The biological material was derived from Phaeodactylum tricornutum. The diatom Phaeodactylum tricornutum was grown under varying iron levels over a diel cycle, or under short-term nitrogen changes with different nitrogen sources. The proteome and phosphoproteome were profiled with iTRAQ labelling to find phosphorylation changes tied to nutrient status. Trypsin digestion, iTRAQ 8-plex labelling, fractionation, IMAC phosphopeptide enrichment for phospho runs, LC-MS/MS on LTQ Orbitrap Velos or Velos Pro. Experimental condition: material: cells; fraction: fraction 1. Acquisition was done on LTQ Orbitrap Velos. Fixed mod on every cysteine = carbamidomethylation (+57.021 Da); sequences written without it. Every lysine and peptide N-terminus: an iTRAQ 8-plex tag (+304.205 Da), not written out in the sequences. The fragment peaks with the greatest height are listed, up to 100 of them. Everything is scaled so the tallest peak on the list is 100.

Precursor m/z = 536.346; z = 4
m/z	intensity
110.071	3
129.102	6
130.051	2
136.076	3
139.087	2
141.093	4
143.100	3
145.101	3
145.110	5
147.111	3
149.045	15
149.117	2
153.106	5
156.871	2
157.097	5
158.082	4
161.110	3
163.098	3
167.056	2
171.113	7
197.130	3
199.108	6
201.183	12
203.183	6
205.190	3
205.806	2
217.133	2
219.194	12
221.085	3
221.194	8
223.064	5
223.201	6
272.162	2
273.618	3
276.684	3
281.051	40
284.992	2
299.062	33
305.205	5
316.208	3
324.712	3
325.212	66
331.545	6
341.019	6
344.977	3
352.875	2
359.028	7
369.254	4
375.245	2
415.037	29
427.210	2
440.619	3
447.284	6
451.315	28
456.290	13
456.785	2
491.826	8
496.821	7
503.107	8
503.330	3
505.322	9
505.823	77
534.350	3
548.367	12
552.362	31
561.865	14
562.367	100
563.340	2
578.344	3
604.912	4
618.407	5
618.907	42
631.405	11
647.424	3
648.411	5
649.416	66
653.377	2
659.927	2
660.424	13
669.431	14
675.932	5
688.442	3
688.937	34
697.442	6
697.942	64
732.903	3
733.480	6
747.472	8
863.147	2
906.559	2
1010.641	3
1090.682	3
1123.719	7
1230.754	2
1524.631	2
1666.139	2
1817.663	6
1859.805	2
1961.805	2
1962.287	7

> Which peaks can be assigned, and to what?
{"562.367": "b5²⁺", "505.823": "b4²⁺", "649.416": "y3", "325.212": "y3²⁺", "697.942": "b8²⁺", "618.907": "b6²⁺", "688.937": "b8-H2O²⁺", "552.362": "y2", "451.315": "y1", "669.431": "b7²⁺", "660.424": "b7-H2O²⁺", "456.290": "b3²⁺", "631.405": "y3-H2O", "747.472": "b9²⁺", "1123.719": "b5", "496.821": "b4-H2O²⁺", "171.113": "PT-CO internal", "199.108": "PT internal", "129.102": "GV-CO internal", "447.284": "b3-H2O²⁺", "157.097": "GV internal", "369.254": "b1²⁺", "534.350": "y2-H2O", "197.130": "VP internal", "1010.641": "b4", "276.684": "y2²⁺", "316.208": "y3-H2O²⁺", "272.162": "ITG internal", "906.559": "y6", "456.785": "b3²⁺ iso1"}

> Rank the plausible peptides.
KSSVIITGVPTK
Assignment confidence: 0.99

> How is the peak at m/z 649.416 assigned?
m/z 649.416 represents y3, namely the last 3 residues (PTK), charge 1+.

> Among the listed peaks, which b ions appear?
b1, b3, b4, b5, b6, b7, b8 and b9.